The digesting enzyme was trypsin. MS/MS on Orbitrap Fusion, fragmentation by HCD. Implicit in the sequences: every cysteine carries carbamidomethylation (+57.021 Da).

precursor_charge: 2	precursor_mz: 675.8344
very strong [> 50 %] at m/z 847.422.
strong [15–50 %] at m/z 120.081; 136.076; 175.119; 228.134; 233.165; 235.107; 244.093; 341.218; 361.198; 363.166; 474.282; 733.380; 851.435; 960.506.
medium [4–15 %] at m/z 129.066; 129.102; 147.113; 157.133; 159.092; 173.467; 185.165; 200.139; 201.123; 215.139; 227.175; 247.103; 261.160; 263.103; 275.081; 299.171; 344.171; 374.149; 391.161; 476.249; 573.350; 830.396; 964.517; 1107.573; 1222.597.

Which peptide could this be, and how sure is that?
GADFINCVIWR
Confidence in the match: 99%

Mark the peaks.
847.42  y6
120.08  imm. F
960.51  y7
244.09  b3
361.20  y2
733.38  y5
175.12  y1
363.17  a4
228.13  IN internal
474.28  y3
235.11  DF-CO internal
233.17  FI-CO internal
573.35  y4
129.07  b2
391.16  b4
1107.57  y8
200.14  IN-CO internal
263.10  DF internal
159.09  imm. W
261.16  FI internal
374.15  NCV internal
1222.60  y9
830.40  y6-NH3
344.17  y2-NH3
275.08  NC internal

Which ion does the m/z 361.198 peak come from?
The peak at m/z 361.198 is y2: the last 2 residues (WR), charge 1+.

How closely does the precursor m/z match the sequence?
The calculated m/z equals 675.8348; accordingly, the error equals -0.6 ppm.

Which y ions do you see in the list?
y1, y2, y3, y4, y5, y6, y7, y8 and y9.